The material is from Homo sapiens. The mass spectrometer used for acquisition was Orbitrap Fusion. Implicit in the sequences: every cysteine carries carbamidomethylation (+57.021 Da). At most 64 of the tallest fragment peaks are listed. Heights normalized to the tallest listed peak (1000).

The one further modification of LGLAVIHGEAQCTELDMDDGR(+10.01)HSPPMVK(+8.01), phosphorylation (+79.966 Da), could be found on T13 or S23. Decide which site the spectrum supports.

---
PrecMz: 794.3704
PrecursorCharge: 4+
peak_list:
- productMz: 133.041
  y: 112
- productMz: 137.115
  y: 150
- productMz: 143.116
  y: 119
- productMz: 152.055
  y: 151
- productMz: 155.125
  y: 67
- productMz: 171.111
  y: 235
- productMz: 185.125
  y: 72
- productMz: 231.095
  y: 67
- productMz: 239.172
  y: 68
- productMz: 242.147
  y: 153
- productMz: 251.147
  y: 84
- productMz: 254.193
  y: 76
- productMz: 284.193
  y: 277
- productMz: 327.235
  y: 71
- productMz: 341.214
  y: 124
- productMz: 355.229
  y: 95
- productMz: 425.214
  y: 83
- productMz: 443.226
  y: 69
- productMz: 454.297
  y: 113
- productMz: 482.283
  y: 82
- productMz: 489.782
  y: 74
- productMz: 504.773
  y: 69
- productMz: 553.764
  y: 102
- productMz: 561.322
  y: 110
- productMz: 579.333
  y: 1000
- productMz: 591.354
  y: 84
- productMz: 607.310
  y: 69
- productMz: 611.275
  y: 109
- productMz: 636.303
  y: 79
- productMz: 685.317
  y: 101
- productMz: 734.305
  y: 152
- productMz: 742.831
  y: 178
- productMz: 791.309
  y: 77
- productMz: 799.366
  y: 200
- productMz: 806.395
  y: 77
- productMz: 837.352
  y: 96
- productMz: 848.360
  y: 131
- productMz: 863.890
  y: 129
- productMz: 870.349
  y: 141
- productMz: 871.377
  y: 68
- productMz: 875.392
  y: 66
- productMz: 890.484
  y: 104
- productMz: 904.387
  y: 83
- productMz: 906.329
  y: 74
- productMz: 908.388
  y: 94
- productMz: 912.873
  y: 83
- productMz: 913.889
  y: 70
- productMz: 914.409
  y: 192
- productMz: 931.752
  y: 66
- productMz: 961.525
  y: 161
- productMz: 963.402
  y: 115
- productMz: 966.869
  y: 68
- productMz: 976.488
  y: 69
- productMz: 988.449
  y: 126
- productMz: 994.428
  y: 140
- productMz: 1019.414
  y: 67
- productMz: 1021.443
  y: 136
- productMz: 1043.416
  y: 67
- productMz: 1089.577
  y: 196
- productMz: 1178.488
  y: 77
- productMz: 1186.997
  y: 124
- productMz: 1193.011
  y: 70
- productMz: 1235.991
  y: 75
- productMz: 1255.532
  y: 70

Modification at S23 explains y10++ at 611.275, y12++ at 734.305 and y14++ at 848.360; modification at T13 does not. S23 is the modified position, so the peptide reads LGLAVIHGEAQCTELDMDDGR(+10.01)HS(+79.97)PPMVK(+8.01).

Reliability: very high, 99%
Fragment matches: {"y1+ +K(+8.01)": 155.125, "y2+ +V": 254.193, "y4+ +PM": 482.283, "y5+ +P": 579.333, "y9++": 553.764, "y10++ +D": 611.275, "y12++ +MD": 734.305, "y14++ +LD": 848.360, "y15++ +E": 912.873, "y16++ +T": 963.402, "y17++ +C": 1043.416, "y21++": 1235.991, "b2+ +LG": 171.111, "b3+ +L": 284.193, "b4+ +A": 355.229, "b5+ +V": 454.297, "b10+": 961.525, "y1-H2O+": 137.115, "y9-H3PO4++": 504.773, "y12-H3PO4++": 685.317, "y13-H3PO4++": 742.831, "y14-H3PO4++": 799.366, "y15-H3PO4++": 863.890, "y16-H3PO4++": 914.409, "y17-H3PO4++": 994.428, "y21-H3PO4++": 1186.997, "y22-H3PO4++": 1255.532, "a2+": 143.116, "a4+": 327.235, "internal LA": 185.125, "internal TE": 231.095, "internal GLA": 242.147, "internal IH": 251.147, "internal GLAV": 341.214, "internal PPMV": 425.214, "Imm-C(cam)": 133.041}